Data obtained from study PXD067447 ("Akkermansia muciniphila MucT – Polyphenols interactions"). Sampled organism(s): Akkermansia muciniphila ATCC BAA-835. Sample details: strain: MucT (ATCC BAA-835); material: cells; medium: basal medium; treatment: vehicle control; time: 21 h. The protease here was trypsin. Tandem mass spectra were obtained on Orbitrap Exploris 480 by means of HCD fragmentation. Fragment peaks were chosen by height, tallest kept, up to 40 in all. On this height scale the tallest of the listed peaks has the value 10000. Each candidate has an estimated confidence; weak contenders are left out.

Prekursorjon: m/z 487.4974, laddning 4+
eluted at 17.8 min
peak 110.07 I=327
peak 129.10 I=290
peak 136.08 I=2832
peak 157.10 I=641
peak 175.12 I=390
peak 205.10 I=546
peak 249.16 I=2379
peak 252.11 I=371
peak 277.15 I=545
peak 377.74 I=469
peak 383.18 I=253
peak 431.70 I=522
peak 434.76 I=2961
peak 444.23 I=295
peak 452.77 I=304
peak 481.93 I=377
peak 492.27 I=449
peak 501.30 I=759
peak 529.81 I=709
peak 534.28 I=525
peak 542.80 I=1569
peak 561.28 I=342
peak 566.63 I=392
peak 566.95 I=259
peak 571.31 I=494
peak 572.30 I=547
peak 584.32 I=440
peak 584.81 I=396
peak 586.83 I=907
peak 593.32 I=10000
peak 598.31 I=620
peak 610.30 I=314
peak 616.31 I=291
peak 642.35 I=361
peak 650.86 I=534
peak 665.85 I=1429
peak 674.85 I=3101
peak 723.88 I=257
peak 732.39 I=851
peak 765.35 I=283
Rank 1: TMNHYQNGPTVIRYPR (99%)
PTMs: none
Elemental formula: C85H131N27O24S
Cleavages seen: 9 of 15
From protein: 1-deoxy-D-xylulose-5-phosphate synthase (dxs, B2UMV1)
Position in protein: 464-479
Fragment annotation: 110.07 immonium H | 136.08 immonium Y | 175.12 y1 | 205.10 a2 | 452.77 y7^2 | 501.30 y8^2 | 529.81 y9^2 | 534.28 y13^3 | 572.30 y14^3 | 586.83 y10^2 | 642.35 y11-NH3^2 | 650.86 y11^2 | 723.88 y12-NH3^2 | 732.39 y12^2